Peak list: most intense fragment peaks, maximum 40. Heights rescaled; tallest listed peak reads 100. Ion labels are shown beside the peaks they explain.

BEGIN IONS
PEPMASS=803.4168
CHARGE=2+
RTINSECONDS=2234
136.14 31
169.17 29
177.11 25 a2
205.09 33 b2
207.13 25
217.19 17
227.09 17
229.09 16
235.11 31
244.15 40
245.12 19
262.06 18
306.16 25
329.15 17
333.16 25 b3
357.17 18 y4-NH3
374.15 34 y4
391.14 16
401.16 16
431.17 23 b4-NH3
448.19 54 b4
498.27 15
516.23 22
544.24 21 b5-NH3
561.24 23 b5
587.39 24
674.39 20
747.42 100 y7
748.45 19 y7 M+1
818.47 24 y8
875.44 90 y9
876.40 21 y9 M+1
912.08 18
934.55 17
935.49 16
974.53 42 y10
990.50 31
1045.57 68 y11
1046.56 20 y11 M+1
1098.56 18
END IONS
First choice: GFQDIAVGAPFEGLGK - near certain, 99%
Precursor error: -0.5 ppm | Cleavages seen: 9 of 15 | Source protein: Integrin alpha-3 (Itga3, Q62470) | Species: Mus musculus | Observed mass: 1604.819 Da | Cleavage: one end was not made by the enzyme | Stretches of unproven order: G1-F2, P10-E12, G13-K16

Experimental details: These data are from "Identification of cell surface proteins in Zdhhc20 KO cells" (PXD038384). Sample origin: Mus musculus. Experimental condition: material: pancreatic cancer cells; genotype: wild type (parental); extract: cell surface biotinylation enrichment. Enzyme used for proteolysis: trypsin. The fragmentation method was HCD, and the measurements were made on Orbitrap Fusion Lumos. Low-resolution MS/MS; allow 0.5 m/z on fragment masses.